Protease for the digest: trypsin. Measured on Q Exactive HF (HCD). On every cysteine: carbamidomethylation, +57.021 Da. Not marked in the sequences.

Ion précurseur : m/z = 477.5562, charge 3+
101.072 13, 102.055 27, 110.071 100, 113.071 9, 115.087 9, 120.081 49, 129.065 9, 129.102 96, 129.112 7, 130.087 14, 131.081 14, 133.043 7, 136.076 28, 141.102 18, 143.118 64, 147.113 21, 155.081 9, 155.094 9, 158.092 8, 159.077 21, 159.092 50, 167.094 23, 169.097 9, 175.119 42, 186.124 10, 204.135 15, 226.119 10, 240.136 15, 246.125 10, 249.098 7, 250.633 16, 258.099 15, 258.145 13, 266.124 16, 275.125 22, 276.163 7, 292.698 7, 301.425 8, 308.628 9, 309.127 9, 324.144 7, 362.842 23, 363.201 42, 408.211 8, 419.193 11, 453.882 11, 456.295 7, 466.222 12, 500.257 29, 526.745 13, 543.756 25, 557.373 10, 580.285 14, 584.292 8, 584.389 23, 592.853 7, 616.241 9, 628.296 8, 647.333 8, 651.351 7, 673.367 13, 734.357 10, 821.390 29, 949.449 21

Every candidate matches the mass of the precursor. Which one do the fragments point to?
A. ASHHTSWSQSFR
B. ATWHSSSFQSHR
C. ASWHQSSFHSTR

Candidate C, ASWHQSSFHSTR. Counting the matched b and y ions gives 2 for A, 1 for B and 11 for C.

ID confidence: 99%
Fragment matches:
imm Q 101.072
imm H 110.071
imm F 120.081
imm R 129.112
a2 131.081
y1-NH3 158.092
b2 159.077
imm W 159.092
y1 175.119
y4²⁺ 250.633
internal HQ 266.124
y2 276.163
internal WH 324.144
y9³⁺ 362.842
y3 363.201
y11³⁺ 453.882
y8-H2O²⁺ 466.222
y4 500.257
y9²⁺ 543.756
y5 647.333
y6 734.357
y7 821.390
y8 949.449